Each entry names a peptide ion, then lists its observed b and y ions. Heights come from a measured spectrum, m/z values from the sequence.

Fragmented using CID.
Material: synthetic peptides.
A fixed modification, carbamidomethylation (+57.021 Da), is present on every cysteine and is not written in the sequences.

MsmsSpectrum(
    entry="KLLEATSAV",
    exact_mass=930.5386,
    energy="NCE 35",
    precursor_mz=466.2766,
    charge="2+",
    mz=[814.467,448.240,656.398,407.737,555.350,377.203,484.313,743.430,355.270,276.155,577.283,189.123,690.367,242.186,372.219,328.703,803.451,278.179],
    intensity=[999,344,308,293,281,226,215,203,148,135,122,94,43,41,13,4,2,1],
    ann=["b8","y5","b6","b8++","b5","y4","b4","b7","b3","y3","y6","y2","y7","b2","b7++","b6++","y8","b5++"]
)

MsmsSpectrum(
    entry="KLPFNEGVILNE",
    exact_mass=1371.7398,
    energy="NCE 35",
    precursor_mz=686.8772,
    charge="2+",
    mz=[998.567,1111.651,613.351,885.483,1131.568,262.103,488.271,375.187,556.329,644.361,729.393,486.307,242.186,887.447,499.787,600.350,1225.694,773.404,786.414,587.340,1034.515,443.245,339.239,1244.652,393.711],
    intensity=[999,966,733,721,425,365,309,280,158,144,107,99,89,86,80,55,53,48,27,16,15,15,11,4,2],
    ann=["b9","b10","b11++","b8","y10","y2","y4","y3","b10++","y6","b6","b4","b2","y8","b9++","b5","b11","y7","b7","y5","y9","b8++","b3","y11","b7++"]
)

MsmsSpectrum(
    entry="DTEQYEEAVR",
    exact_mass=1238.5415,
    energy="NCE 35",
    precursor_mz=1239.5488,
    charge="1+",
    mz=[1124.522,894.432,474.183,474.267,766.289,766.373,1023.474,966.369,895.332,603.310,637.246,1065.437,345.224,346.124],
    intensity=[999,173,71,71,34,34,28,26,25,18,12,12,6,1],
    ann=["y9","y7","b4","y4","b6","y6","y8","b8","b7","y5","b5","b9","y3","b3"]
)

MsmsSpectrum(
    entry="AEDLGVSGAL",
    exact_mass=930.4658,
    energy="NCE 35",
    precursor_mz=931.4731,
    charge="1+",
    mz=[800.378,585.288,672.320,729.341,503.282,616.366,731.393,486.219,446.261,316.114,347.193,429.198,860.436,260.160],
    intensity=[999,352,179,156,72,64,55,34,27,17,12,7,2,1],
    ann=["b9","b6","b7","b8","y6","y7","y8","b5","y5","b3","y4","b4","y9","y3"]
)

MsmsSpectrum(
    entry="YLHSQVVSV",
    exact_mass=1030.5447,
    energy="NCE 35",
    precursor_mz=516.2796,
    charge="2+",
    mz=[827.441,457.740,205.118,728.373,914.473,414.214,414.224,304.187,629.304,403.255,755.405,501.246,618.346,364.690,277.155,315.156,531.314,251.126,868.489,378.206],
    intensity=[999,467,456,204,143,132,132,87,29,20,12,12,11,10,7,3,3,3,2,2],
    ann=["b7","b8++","y2","b6","b8","b3","b7++","y3","b5","y4","y7","b4","y6","b6++","b2","b5++","y5","b4++","y8","y7++"]
)

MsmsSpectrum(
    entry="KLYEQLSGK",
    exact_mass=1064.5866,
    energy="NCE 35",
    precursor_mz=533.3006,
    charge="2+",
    mz=[824.415,937.499,661.352,291.166,775.435,919.488,862.467,242.186,662.351,404.250,204.134,405.250,388.221,469.253,412.711,460.248,534.292,331.179,266.658],
    intensity=[999,811,163,130,99,97,89,80,74,63,59,41,39,21,13,10,2,1,1],
    ann=["y7","y8","y6","y3","b6","b8","b7","b2","b5","y4","y2","b3","b6++","y8++","y7++","b8++","b4","y6++","y5++"]
)

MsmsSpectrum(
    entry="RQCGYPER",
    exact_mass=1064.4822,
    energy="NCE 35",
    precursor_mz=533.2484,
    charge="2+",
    mz=[665.282,891.378,455.198,502.219,175.119,401.214,445.198,781.330,909.388,564.278,391.169,446.193,762.335,381.671,304.162,621.299,333.145,285.167],
    intensity=[999,677,531,436,350,329,208,169,146,97,87,84,75,62,46,45,37,10],
    ann=["b5","b7","y7++","b4","y1","y3","b3","y6","y7","y4","y6++","b7++","b6","b6++","y2","y5","b5++","b2"]
)

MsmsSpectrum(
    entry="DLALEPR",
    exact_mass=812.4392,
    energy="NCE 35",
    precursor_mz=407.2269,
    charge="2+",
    mz=[585.336,514.298,229.118,300.155,401.214,272.172,542.282,413.239,293.171,349.713,257.653,639.335,175.119],
    intensity=[999,626,561,551,295,160,84,45,26,14,8,3,3],
    ann=["y5","y4","b2","b3","y3","y2","b5","b4","y5++","y6++","y4++","b6","y1"]
)

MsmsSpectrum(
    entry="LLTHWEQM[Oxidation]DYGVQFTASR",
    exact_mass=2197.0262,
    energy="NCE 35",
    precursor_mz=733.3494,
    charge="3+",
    mz=[709.363,709.822,865.453,581.304,695.808,809.372,667.298,745.343,585.766,933.430,434.236,882.906,968.949,333.188,808.431,1012.465,1028.516,1390.610,1170.525,355.185,651.361,1333.588,908.462,1489.678,645.793,780.404,262.151,1055.498,528.253,867.383,404.719,433.230,1143.543,935.912,986.436,774.343,572.275,454.735,326.184,1290.578,465.282,227.175,328.223,233.145,291.156,1617.737],
    intensity=[999,999,706,624,621,511,495,443,403,292,275,223,205,135,121,93,91,85,84,83,73,72,70,68,67,67,61,54,45,43,40,38,37,32,30,23,20,20,20,19,13,10,9,5,2,1],
    ann=["y6","y12++","y8","y5","b11++","b13++","b10++","b12++","b9++","b15++","y4","b14++","b16++","y3","y7","b17++","y9","b11","b9","y6++","b5","b10","b7","b12","y11++","b6","y2","b8","b8++","y14++","y7++","y8++","y10","y15++","y16++","y13++","y10++","b7++","b5++","y11","b4","b2","b3","b4++","y5++","b13"]
)

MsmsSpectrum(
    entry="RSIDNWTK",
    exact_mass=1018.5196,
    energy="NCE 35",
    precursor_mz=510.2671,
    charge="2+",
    mz=[472.251,548.283,772.374,873.421,586.294,248.160,434.240,863.426,437.214,357.224,147.113,776.394,663.310,386.690,244.140,388.701,432.217],
    intensity=[999,766,421,384,199,147,63,56,45,31,28,16,14,11,6,3,1],
    ann=["b4","y4","b6","b7","b5","y2","y3","y7","b7++","b3","y1","y6","y5","b6++","b2","y6++","y7++"]
)

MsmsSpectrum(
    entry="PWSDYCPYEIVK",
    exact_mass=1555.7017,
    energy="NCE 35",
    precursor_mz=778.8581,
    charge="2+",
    mz=[1273.577,748.424,908.455,1071.518,284.139,1186.545,649.262,486.198,730.332,1311.535,809.292,1198.451,1410.604,1459.656,371.171,359.265,246.181,1069.408,651.371,536.263,488.308,593.776,637.292,454.731,906.345],
    intensity=[999,452,412,381,256,193,191,186,155,137,117,113,83,72,70,57,39,38,36,27,25,18,14,6,2],
    ann=["y10","y6","y7","y8","b2","y9","b5","b4","y11++","b10","b6","b9","b11","y11","b3","y3","y2","b8","y5","y8++","y4","y9++","y10++","y7++","b7"]
)

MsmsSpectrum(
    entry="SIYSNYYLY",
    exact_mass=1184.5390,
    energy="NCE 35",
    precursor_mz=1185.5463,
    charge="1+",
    mz=[1004.472,891.388,728.325,985.430,822.367,565.262,735.335,621.292,364.187,458.229,451.219,1098.514],
    intensity=[999,493,394,235,71,35,28,24,14,9,9,1],
    ann=["b8","b7","b6","y7","y6","b5","y5","y4","b3","y3","b4","y8"]
)

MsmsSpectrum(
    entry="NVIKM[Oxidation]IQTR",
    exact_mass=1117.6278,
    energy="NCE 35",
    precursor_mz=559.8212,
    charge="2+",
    mz=[453.266,792.440,664.345,905.524,327.203,214.119,517.309,396.723,502.800,404.225,944.523,276.167,175.119,602.333,455.298,715.417,843.476,259.158,332.676,358.212,1004.592,472.765,228.152,422.241],
    intensity=[999,753,609,443,337,283,272,201,182,118,64,59,52,52,31,25,21,20,7,6,5,4,1,1],
    ann=["y7++","y6","y5","y7","b3","b2","y4","y6++","y8++","y3","b8","y2","y1","b5","b4","b6","b7","y4++","y5++","b6++","y8","b8++","b4++","b7++"]
)